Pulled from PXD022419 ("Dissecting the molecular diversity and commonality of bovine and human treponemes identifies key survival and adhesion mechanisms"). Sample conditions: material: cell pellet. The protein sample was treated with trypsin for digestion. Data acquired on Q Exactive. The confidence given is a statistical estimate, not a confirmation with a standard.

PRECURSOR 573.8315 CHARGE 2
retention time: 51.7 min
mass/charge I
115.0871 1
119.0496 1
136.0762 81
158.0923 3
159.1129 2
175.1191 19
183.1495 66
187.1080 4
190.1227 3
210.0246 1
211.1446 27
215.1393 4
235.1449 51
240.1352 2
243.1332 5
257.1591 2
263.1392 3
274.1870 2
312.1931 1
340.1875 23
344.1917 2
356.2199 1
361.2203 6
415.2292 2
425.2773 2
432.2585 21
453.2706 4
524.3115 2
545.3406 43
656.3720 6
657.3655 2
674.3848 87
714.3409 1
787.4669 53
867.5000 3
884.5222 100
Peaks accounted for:
175.1191  y1
274.1870  y2
361.2203  y3
432.2585  y4
545.3406  y5
674.3848  y6
787.4669  y7
884.5222  y8
263.1392  b2
158.0923  y1-NH3
257.1591  y2-NH3
344.1917  y3-NH3
415.2292  y4-NH3
656.3720  y6-H2O
867.5000  y8-NH3
235.1449  a2
159.1129  int. SV-CO
183.1495  int. PL-CO
187.1080  int. SV
211.1446  int. PL
215.1393  int. LE-CO
243.1332  int. LE
340.1875  int. PLE
356.2199  int. LEI
453.2706  int. PLEI
524.3115  int. PLEIA
136.0762  imm(Y)
Top hit: YVPLEIASVR
Confidence in the match: 0.99
Elemental formula: C53H87N13O15 | Theoretical neutral mass: 1145.6445 Da | Share of listed intensity explained: 98%